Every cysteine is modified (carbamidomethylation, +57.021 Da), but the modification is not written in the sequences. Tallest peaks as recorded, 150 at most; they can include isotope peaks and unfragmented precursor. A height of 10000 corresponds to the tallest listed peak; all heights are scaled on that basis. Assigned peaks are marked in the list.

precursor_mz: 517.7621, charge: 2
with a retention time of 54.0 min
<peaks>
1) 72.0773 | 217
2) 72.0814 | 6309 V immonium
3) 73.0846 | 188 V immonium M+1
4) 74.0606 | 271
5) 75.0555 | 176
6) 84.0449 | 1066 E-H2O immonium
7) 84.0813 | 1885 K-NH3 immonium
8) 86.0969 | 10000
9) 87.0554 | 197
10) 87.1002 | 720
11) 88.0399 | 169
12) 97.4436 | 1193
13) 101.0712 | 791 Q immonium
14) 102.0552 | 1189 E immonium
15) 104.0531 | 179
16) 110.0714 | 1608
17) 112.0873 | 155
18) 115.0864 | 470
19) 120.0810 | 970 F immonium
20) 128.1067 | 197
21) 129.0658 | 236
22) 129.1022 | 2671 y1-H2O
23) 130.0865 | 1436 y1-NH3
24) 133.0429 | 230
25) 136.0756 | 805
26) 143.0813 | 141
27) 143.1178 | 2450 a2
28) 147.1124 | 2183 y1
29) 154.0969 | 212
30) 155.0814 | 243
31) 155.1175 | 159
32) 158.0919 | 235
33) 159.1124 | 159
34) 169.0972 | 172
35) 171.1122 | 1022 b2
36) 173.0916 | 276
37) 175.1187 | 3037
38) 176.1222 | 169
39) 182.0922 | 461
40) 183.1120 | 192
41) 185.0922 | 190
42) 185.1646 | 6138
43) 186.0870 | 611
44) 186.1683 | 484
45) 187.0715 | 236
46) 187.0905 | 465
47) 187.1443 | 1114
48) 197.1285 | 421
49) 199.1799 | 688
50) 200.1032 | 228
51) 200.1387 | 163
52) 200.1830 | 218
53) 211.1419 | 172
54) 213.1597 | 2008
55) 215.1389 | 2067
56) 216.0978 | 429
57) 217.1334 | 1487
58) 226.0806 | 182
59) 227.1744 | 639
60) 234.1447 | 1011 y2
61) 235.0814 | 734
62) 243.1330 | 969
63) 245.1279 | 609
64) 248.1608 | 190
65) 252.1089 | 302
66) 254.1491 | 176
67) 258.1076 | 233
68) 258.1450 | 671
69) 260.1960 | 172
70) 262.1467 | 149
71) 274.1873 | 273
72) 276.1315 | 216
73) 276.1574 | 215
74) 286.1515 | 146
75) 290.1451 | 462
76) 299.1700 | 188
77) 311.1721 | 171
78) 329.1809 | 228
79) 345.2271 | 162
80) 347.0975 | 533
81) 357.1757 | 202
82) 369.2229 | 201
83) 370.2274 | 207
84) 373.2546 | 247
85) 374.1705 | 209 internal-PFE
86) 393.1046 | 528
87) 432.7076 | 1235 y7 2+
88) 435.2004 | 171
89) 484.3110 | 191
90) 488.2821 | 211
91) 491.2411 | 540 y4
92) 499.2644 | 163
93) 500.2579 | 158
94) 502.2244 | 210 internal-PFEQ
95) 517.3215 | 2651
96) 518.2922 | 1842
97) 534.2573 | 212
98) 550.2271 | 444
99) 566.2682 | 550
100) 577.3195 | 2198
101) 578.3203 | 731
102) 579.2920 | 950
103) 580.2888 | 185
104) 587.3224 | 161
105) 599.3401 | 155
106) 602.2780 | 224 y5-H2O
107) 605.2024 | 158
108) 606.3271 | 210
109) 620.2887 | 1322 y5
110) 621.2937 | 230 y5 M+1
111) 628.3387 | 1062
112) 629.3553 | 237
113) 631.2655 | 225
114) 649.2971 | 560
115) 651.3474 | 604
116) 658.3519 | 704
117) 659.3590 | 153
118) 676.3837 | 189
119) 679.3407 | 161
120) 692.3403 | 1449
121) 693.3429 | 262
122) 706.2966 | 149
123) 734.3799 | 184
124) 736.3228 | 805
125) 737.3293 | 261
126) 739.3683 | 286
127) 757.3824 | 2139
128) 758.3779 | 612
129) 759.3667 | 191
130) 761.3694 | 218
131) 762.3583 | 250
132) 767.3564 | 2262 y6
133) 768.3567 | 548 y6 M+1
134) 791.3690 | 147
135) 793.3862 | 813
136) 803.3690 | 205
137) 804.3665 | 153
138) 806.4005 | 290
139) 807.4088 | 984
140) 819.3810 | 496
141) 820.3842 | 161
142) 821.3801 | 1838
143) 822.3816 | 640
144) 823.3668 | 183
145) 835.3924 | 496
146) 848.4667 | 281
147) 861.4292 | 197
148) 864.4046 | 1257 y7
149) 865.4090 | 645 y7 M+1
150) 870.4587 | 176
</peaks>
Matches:
* AVPFEQESK (confidence 99%)
PTMs: none
Formula: C46H71N11O16
Monoisotopic mass: 1033.5080 Da
Mass error: +1.6 ppm
Cleavages seen: 6 of 8
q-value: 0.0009
Organism: Mus musculus
Precursor neutral mass: 1033.510 Da

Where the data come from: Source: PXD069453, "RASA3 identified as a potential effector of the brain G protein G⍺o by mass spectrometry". The material is from Mus musculus. Sample details: material: whole brain lysate immunoprecipitate; treatment: anti-Gαo IP, GTPγS; dose: 100 µM nucleotide; extract: gel plug in-gel tryptic digest. Protease used: trypsin. Fragmentation: HCD; instrument: Q Exactive Plus.